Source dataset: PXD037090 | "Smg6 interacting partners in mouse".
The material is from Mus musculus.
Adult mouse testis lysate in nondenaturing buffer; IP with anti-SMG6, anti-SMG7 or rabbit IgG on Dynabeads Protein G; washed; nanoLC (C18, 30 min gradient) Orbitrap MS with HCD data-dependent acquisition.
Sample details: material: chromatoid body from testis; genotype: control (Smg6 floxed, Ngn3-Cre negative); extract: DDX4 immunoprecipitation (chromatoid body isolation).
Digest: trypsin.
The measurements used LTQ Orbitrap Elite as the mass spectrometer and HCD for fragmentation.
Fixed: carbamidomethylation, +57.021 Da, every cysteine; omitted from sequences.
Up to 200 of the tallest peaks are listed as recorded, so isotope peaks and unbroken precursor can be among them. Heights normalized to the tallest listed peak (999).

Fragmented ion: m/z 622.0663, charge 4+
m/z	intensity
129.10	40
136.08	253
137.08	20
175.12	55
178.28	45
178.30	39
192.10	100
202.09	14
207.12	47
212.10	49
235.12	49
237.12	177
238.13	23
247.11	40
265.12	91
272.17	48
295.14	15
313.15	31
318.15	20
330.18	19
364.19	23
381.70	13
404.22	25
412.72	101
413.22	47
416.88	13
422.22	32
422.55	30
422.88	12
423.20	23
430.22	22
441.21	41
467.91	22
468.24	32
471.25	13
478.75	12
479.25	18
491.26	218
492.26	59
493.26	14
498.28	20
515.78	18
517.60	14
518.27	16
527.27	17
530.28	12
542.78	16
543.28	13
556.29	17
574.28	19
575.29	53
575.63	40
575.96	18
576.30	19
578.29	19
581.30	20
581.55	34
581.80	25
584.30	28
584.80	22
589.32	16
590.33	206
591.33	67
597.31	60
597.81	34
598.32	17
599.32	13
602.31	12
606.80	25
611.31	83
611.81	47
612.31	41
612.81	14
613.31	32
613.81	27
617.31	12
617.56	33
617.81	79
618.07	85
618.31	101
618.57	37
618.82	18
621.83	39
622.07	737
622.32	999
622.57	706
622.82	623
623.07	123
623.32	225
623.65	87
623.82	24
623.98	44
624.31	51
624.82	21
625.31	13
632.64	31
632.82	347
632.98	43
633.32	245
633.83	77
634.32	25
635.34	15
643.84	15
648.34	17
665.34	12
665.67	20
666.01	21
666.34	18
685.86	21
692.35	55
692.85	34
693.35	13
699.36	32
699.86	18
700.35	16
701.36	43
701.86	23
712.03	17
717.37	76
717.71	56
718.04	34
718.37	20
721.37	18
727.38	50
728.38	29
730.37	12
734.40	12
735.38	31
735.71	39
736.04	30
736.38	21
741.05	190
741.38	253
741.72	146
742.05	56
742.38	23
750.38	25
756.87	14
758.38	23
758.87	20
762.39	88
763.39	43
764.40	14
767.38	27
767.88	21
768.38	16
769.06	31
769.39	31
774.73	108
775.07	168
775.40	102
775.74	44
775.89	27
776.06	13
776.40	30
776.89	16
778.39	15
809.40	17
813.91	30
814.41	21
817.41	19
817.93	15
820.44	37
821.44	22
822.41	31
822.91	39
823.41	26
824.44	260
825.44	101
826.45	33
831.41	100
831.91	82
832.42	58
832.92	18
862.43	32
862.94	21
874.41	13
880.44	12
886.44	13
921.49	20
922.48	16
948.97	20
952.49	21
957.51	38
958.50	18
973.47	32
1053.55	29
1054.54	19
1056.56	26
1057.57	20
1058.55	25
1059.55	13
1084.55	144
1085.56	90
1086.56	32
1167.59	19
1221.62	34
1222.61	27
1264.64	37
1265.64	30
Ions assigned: 175.12 = y1; 404.22 = y3; 491.26 = y4; 590.33 = y5; 727.38 = y6; 364.19 = y6(2+); 824.44 = y7; 412.72 = y7(2+); 952.49 = y8; 1053.55 = y9; 527.27 = y9(2+); 1167.59 = y10; 584.30 = y10(2+); 1264.64 = y11; 632.82 = y11(2+); 422.22 = y11(3+); 701.36 = y12(2+); 467.91 = y12(3+); 813.91 = y14(2+); 862.43 = y15(2+); 575.29 = y15(3+); 665.34 = y17(3+); 717.37 = y19(3+); 741.05 = y20(3+); 774.73 = y21(3+); 581.30 = y21(4+); 265.12 = b2; 648.34 = b6; 762.39 = b7; 381.70 = b7(2+); 430.22 = b8(2+); 478.75 = b9(2+); 1084.55 = b10; 542.78 = b10(2+); 1221.62 = b11; 611.31 = b11(2+); 767.38 = b14(2+); 831.41 = b15(2+); 665.67 = b18(3+); 468.24 = y8-NH3(2+); 518.27 = y9-H2O(2+); 692.35 = y12-H2O(2+); 756.87 = y13-NH3(2+); 247.11 = b2-H2O; 318.15 = b3-H2O; 602.31 = b11-H2O(2+); 758.38 = b14-H2O(2+); 758.87 = b14-NH3(2+); 237.12 = a2; 734.40 = a7; 1056.56 = a10; 617.56 = prec-H2O(4+); 617.81 = prec-NH3(4+); 622.07 = prec(4+); 207.12 = internal-HP-CO; 212.10 = internal-NP; 235.12 = internal-HP; 295.14 = internal-PNT-H2O; 313.15 = internal-PNT; 441.21 = internal-PNTQ; 136.08 = Y immonium; 137.08 = Y immonium isotope; 238.13 = a2 isotope; 413.22 = y7(2+) isotope; 422.55 = y11(3+) isotope; 422.88 = y11(3+) 2nd isotope; 492.26 = y4 isotope; 493.26 = y4 2nd isotope; 543.28 = b10(2+) isotope; 575.63 = y15(3+) isotope; 575.96 = y15(3+) 2nd isotope; 576.30 = y15(3+) 3rd isotope; 581.55 = y21(4+) isotope; 581.80 = y21(4+) 2nd isotope; 584.80 = y10(2+) isotope; 591.33 = y5 isotope; 611.81 = b11(2+) isotope; 612.31 = b11(2+) 2nd isotope; 612.81 = b11(2+) 3rd isotope; 618.07 = prec-NH3(4+) isotope; 618.31 = prec-NH3(4+) 2nd isotope; 622.32 = prec(4+) isotope; 622.57 = prec(4+) 2nd isotope; 622.82 = prec(4+) 3rd isotope; 633.32 = y11(2+) isotope; 633.83 = y11(2+) 2nd isotope; 634.32 = y11(2+) 3rd isotope; 666.01 = b18(3+) isotope; 666.34 = b18(3+) 2nd isotope; 692.85 = y12-H2O(2+) isotope; 693.35 = y12-H2O(2+) 2nd isotope; 701.86 = y12(2+) isotope; 717.71 = y19(3+) isotope; 718.04 = y19(3+) 2nd isotope; 718.37 = y19(3+) 3rd isotope; 728.38 = y6 isotope; 741.38 = y20(3+) isotope; 741.72 = y20(3+) 2nd isotope; 742.05 = y20(3+) 3rd isotope; 763.39 = b7 isotope; 764.40 = b7 2nd isotope; 767.88 = b14(2+) isotope; 768.38 = b14(2+) 2nd isotope; 775.07 = y21(3+) isotope; 775.40 = y21(3+) 2nd isotope; 775.74 = y21(3+) 3rd isotope; 814.41 = y14(2+) isotope; 825.44 = y7 isotope; 826.45 = y7 2nd isotope; 831.91 = b15(2+) isotope; 832.42 = b15(2+) 2nd isotope; 832.92 = b15(2+) 3rd isotope; 862.94 = y15(2+) isotope; 1054.54 = y9 isotope; 1057.57 = a10 isotope; 1085.56 = b10 isotope; 1086.56 = b10 2nd isotope; 1222.61 = b11 isotope; 1265.64 = y11 isotope
Peptide call: YTAGVRNPPQHPNTQPHVSTQR
P(correct): 99%
Modified residues: none; Calculated mass: 2484.2371 Da; Intensity explained: 80%; Bond coverage: 19 of 21; Protein: Polyadenylate-binding protein (Pabpc6, Q9D4E6); Protein positions: 520-541; Species: Mus musculus; Observed mass: 2484.236 Da